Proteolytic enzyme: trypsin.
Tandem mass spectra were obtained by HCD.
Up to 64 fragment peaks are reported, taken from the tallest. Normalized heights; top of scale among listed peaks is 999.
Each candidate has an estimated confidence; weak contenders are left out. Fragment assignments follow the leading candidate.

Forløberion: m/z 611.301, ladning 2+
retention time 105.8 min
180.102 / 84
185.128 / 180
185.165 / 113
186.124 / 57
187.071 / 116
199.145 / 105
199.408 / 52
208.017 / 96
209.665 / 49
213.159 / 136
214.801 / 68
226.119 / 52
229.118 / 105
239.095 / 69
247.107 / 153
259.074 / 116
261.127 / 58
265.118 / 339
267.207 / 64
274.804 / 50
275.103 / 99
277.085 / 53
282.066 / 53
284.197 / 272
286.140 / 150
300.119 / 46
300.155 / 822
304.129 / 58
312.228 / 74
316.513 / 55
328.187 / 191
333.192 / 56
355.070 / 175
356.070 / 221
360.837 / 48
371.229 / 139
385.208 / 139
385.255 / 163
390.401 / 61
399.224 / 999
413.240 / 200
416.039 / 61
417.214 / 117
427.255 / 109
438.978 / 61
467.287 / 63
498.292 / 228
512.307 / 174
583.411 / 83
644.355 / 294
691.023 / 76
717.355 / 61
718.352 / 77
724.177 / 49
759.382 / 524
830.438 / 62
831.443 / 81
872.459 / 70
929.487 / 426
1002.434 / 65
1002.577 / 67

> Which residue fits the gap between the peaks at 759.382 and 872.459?
With a residue mass of 113.084, leucine or isoleucine (L/I) matches the gap of 113.077.

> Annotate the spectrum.
ion	m/z
y3	385.26
y5	644.36
y6	759.38
y7	872.46
y8	929.49
b2-H2O	275.10
a2	265.12
internal GID	286.14

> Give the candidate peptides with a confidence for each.
1) EYGIDMQPLR 99%

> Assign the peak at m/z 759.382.
The annotation at m/z 759.382 is y6, which stands for the last 6 residues (DMQPLR), charge 1+.